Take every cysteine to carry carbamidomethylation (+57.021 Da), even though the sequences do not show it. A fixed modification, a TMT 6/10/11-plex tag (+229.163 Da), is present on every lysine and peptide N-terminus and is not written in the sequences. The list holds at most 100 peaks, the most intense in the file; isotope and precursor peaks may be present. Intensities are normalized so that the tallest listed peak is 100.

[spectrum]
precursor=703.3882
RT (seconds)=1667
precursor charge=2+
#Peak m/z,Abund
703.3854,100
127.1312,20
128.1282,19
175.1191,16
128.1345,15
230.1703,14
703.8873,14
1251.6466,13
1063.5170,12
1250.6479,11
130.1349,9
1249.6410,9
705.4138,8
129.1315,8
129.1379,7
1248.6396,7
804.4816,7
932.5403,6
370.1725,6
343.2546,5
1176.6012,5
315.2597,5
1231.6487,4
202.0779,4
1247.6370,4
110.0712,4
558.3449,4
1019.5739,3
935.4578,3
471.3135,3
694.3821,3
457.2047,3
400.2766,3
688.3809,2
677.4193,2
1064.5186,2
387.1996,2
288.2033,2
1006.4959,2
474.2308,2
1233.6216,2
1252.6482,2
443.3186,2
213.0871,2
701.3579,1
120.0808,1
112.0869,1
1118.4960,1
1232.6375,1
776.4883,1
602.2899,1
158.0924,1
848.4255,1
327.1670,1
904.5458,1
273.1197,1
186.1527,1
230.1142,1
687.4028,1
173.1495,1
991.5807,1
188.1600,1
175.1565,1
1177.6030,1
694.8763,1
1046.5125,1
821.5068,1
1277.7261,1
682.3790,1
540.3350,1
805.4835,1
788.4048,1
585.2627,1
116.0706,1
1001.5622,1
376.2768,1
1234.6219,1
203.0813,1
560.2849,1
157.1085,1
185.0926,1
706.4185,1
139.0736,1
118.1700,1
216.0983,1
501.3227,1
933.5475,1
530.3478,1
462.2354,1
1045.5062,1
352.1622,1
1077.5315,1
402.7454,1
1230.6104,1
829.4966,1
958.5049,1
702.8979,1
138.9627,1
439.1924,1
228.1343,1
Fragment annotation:
175.1191: y1 +R
387.1996: y3 +PD
474.2308: y4 +S
602.2899: y5 +Q
701.3579: y6 +V
848.4255: y7 +F
935.4578: y8 +S
1006.4959: y9 +A
1063.5170: y10 +G
343.2546: b1 +L
400.2766: b2 +G
471.3135: b3 +A
558.3449: b4 +S
705.4138: b5 +F
804.4816: b6 +V
932.5403: b7 +Q
1019.5739: b8 +S
1231.6487: b10 +PD
157.1085: y1-H2O
158.0924: y1-NH3
273.1197: y2-NH3
370.1725: y3-NH3
457.2047: y4-NH3
585.2627: y5-NH3
1045.5062: y10-H2O
540.3350: b4-H2O
687.4028: b5-H2O
1001.5622: b8-H2O
315.2597: a1
443.3186: a3
530.3478: a4
677.4193: a5
776.4883: a6
904.5458: a7
991.5807: a8
694.3821: precursor-H2O²⁺
703.3854: precursor²⁺
185.0926: int SP
213.0871: int PD
216.0983: int QS
228.1343: int VQ
462.2354: int SFVQ
112.0869: immonium R-NH3
120.0808: immonium F
230.1703: whole tag
127.1312: reporter ion
128.1282: reporter ion
128.1345: reporter ion
129.1315: reporter ion
129.1379: reporter ion
130.1349: reporter ion
703.8873: precursor²⁺ 13C
706.4185: b5 13C
805.4835: b6 13C
933.5475: b7 13C
1064.5186: y10 13C
Leading candidate: LGASFVQSPDR
Confidence: firm, 99%
Runners-up: nothing close
Mods: only the fixed ones
Calculated monoisotopic mass: 1404.7564 Da
Error: +3.9 ppm
Bond coverage: 9 of 10
Order not shown by the fragments: P9-D10

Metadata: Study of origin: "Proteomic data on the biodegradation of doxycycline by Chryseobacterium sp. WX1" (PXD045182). Origin (species): Chryseobacterium sp. P567. Recorded for this sample: strain: WX1; material: cells; time: 24 h; medium: doxycycline degradation medium. Proteolysis was carried out with trypsin. The mass spectrometer used was Orbitrap Exploris 480, with HCD as the fragmentation method.